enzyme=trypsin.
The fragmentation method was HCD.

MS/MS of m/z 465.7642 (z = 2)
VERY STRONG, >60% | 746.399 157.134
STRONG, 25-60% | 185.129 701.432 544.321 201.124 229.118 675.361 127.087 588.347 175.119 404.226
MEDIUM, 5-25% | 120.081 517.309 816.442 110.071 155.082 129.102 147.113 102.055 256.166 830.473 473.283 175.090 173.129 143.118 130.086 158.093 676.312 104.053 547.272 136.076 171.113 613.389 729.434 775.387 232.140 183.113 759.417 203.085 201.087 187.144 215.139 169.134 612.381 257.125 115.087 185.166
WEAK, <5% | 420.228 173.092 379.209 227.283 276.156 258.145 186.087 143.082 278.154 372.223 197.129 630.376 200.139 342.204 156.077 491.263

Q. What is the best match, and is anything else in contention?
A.
  ALAMANALR	99%

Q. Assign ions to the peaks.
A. y7 at 746.399; a2 at 157.134; b2 at 185.129; y5 at 544.321; y6 at 675.361; y1 at 175.119; b3 at 256.166; y4 at 473.283; y1-NH3 at 158.093; imm. M at 104.053; int ANA at 257.125

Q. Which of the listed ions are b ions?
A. b2 and b3.